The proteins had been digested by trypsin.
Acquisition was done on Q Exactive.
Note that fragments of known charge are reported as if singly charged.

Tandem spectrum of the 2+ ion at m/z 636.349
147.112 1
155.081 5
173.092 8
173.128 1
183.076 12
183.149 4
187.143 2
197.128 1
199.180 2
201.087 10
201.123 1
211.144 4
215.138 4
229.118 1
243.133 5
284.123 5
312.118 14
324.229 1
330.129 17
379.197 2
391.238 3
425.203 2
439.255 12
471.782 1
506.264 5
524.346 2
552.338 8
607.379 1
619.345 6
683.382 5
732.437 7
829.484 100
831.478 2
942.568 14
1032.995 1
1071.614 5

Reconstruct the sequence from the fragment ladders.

Precursor record: m/z 636.349 | charge 2+ | neutral mass 1270.683 Da.

From a start of water plus a proton (19.018), the y ions read from the C-terminal end:
y1 147.112: +128.094 = K
y3 391.238: +244.126 = a gap, perhaps F + P, or L/I + M
y4 506.264: +115.026 = D
y5 619.345: +113.081 = L/I
y6 732.437: +113.092 = L/I
y7 829.484: +97.047 = P
y8 942.568: +113.084 = L/I
y9 1071.614: +129.046 = E
From: last y ion; to: whole peptide (MH+); difference: 200.08 = a gap, perhaps A + E, or C + P

b series from the N-terminal end, starting value H+ (1.007):
b2 201.087: +200.080 = a gap, perhaps A + E, or C + P
b3 330.129: +129.042 = E

Together the steps give <200.080>ELPLLD<244.126>K, with each open stretch written as its mass. Any L could be I.

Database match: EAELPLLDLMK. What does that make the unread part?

200.080: EA, 200.080 by calculation
244.126: LM, 244.125 by calculation
The peptide's calculated mass is 1270.684 Da.

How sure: very high
Identified fragments: 829.484 y7; 330.129 b3; 312.118 b3-H2O; 942.568 y8; 439.255 internal PLLD; 183.076 b2-H2O; 201.087 b2; 173.092 a2; 552.338 internal PLLDL; 732.437 y6; 619.345 y5; 506.264 y4; 1071.614 y9; 243.133 internal EL; 683.382 internal PLLDLM; 215.138 internal EL-CO; 211.144 internal LP; 183.149 internal LP-CO; 391.238 y3; 425.203 b4-H2O; 201.123 internal LD-CO; 147.112 y1; 229.118 internal LD; 324.229 internal LPL; 471.782 y8++